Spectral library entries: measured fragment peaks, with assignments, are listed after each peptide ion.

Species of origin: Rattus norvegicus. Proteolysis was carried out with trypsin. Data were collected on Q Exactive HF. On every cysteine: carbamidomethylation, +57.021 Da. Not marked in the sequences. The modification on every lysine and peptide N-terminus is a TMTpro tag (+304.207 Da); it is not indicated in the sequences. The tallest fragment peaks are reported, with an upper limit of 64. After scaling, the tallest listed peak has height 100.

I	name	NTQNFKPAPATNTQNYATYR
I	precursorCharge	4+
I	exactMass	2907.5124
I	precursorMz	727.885
Ion m/z	RelativeIntensity	label
120.081	19.0	imm. F
136.076	3.7	imm. Y
141.102	9.5	internal-PA-CO
169.097	10.1	internal-PA
175.119	5.3	y1
230.170	2.5
246.658	2.6
252.134	2.9	internal-PAT-H2O
270.145	3.5	internal-PAT
305.214	17.5	intact tag
338.182	3.3	y2
384.188	2.8	internal-PATN
388.288	21.7
419.257	10.7	b1
439.231	6.5	y3
461.304	5.3
502.294	5.0	b2-H2O
510.267	12.8	y4
519.321	6.1
520.305	9.1	b2
537.331	4.4
580.378	3.9	internal-FK
601.399	4.4	internal-KPA
630.353	4.0	b3-H2O
648.363	14.2	b3
673.331	13.5	y5
694.421	8.0	internal-NFK
745.380	4.3	b4-NH3
762.407	23.7	b4
770.346	2.7	y6-NH3
787.373	28.3	y6
881.483	3.3	a5
897.421	2.9	y7-H2O
898.405	5.2	y7-NH3
909.475	12.5	b5
915.432	15.6	y7
926.501	6.4
1016.480	11.0	y8
1113.498	3.3	y9-NH3
1130.522	8.3	y9
1181.641	6.3
1185.655	7.8
1214.547	3.1	y10-NH3
1231.571	6.9	y10
1302.607	3.2	y11
1313.783	16.5	a6
1324.751	12.0	b6-NH3
1341.777	100.0	b6
1353.746	2.9
1364.622	4.2
1381.644	8.4	y12-H2O
1390.873	3.5
1399.660	18.7	y12
1438.832	4.8	b7
1481.873	10.3	a8
1492.842	4.0	b8-NH3
1509.867	38.5	b8
1550.728	3.9	y14-NH3
1567.750	8.9	y14
1649.960	2.5	a10
1677.957	7.3	b10
1779.005	2.7	b11
1893.048	3.5	b12
2000.052	2.7	y15
How sure: very strong